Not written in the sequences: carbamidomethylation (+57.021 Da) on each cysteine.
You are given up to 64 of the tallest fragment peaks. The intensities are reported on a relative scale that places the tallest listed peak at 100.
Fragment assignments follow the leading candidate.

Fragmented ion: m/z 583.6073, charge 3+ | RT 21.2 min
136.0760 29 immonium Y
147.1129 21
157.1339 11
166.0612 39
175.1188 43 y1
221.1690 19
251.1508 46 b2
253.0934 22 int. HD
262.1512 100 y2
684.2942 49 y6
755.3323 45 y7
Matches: {"LHDEKEEIAGSYDSR": "90%"}
Formula: C73H113N21O29; Theoretical neutral mass: 1747.8013 Da; Bonds covered: 5 of 14; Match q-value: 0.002; Organism: Equus caballus; Observed mass: 1747.800 Da

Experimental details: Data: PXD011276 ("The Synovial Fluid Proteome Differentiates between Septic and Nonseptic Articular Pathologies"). The biological material was derived from Equus caballus. Experimental condition: material: synovial fluid; health: healthy; collection: post mortem, abattoir; extract: ProteoMiner low-abundance protein enrichment, on-bead tryptic digest. Digestion enzyme: trypsin. MS/MS acquired on Q Exactive.